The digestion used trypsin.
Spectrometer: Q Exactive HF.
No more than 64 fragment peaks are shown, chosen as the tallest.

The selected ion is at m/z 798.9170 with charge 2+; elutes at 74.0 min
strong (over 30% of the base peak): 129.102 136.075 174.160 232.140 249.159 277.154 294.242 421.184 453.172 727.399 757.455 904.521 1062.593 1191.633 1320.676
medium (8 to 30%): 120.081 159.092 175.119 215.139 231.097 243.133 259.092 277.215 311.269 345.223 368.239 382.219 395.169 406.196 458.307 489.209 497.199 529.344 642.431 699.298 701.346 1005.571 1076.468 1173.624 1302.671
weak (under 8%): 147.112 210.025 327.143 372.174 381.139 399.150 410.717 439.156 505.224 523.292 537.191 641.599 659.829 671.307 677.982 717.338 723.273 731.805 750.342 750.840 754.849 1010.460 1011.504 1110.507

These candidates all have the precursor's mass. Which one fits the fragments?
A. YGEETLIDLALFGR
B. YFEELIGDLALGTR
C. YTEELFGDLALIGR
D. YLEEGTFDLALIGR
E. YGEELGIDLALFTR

(D)

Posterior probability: 0.99
Assigned peaks: {"a2": 249.159, "y12": 1320.676, "y10": 1062.593, "Y immonium": 136.075, "y11": 1191.633, "b2": 277.154, "y8": 904.521, "y7": 757.455, "y2": 232.140, "y6": 642.431, "y4": 458.307, "y9": 1005.571, "y5": 529.344, "y3": 345.223, "b3": 406.196, "y12-H2O": 1302.671, "internal LE-CO": 215.139, "F immonium": 120.081, "internal LE": 243.133, "internal EE": 259.092, "y11-H2O": 1173.624, "internal EE-CO": 231.097, "y1": 175.119, "internal LEE": 372.174}